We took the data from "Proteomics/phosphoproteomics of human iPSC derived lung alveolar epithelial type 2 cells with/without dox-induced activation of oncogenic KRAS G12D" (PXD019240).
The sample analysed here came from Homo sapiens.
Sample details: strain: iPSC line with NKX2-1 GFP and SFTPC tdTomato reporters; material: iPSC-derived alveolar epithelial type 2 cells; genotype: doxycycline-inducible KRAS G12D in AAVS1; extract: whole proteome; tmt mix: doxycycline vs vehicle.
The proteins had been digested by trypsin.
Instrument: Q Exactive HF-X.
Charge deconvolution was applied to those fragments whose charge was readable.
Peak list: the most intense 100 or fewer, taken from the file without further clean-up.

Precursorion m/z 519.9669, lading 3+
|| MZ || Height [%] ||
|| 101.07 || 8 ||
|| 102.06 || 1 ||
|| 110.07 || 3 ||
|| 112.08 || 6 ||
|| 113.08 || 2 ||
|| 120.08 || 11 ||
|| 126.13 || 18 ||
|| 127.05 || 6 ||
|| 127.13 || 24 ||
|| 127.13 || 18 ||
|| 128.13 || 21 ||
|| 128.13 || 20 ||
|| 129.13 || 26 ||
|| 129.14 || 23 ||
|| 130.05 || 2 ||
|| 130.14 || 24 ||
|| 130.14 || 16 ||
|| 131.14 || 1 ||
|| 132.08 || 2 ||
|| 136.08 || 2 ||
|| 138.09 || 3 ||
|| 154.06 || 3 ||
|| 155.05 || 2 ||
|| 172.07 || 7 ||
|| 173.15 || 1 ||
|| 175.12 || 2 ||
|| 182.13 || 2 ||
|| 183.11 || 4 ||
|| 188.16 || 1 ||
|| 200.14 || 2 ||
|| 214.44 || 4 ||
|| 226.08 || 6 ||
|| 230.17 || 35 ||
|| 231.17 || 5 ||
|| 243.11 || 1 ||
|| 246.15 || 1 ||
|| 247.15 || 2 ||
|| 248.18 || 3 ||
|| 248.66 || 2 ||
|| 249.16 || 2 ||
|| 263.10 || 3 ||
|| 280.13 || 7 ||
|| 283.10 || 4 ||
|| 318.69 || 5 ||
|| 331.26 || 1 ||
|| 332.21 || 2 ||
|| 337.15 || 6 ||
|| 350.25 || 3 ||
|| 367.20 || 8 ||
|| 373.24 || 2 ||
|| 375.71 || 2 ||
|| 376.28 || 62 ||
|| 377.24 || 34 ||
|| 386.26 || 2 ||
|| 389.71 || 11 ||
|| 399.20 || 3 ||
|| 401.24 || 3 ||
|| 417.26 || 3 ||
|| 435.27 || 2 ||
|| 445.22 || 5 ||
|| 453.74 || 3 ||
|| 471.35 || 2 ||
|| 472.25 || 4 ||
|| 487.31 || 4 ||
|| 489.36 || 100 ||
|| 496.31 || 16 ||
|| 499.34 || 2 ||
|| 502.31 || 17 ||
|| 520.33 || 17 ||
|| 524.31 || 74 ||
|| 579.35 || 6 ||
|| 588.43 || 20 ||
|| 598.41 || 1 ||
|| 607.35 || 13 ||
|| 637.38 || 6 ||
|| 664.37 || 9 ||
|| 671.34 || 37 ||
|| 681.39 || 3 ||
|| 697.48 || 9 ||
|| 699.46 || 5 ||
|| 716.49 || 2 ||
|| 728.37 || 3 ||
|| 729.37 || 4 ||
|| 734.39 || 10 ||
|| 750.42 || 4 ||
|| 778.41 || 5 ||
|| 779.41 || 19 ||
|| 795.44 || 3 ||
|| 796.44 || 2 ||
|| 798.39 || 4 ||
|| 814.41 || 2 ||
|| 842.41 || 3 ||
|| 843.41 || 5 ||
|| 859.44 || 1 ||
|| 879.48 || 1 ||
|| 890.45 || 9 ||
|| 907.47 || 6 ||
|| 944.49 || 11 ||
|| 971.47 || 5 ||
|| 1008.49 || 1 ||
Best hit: (tmt)-FFM(ox)GNQVLK(tmt)
Estimated confidence: near certain, 99%
Alternatives: -
Formula: C67[13C]8H118N14[15N]2O17S | Calculated mass: 1556.8791 Da | Precursor error: -0.1 ppm | Intensity explained: 69% | Bonds covered: 8 of 8 | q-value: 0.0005 | From protein: X-ray repair cross-complementing protein 5 (XRCC5, P13010) | Taxon: Homo sapiens | Observed mass: 1556.879 Da
Annotation: [(376.28, "y1+"), (489.36, "y2+"), (588.43, "y3+"), (716.49, "y4+"), (377.24, "b1+"), (524.31, "b2+"), (671.34, "b3+"), (728.37, "b4+"), (842.41, "b5+"), (471.35, "y2-H2O+"), (699.46, "y4-NH3+"), (607.35, "b3-CH4SO+"), (664.37, "b4-CH4SO+"), (778.41, "b5-CH4SO+"), (496.31, "a2+"), (814.41, "a5+"), (172.07, "int(GN)"), (243.11, "int(NQ)"), (399.20, "int(GNQV)"), (101.07, "immonium Q"), (120.08, "immonium F"), (230.17, "intact tag"), (126.13, "tag reporter"), (127.13, "tag reporter"), (127.13, "tag reporter"), (128.13, "tag reporter"), (128.13, "tag reporter"), (129.13, "tag reporter"), (129.14, "tag reporter"), (130.14, "tag reporter"), (130.14, "tag reporter"), (131.14, "tag reporter"), (231.17, "intact tag isotope")]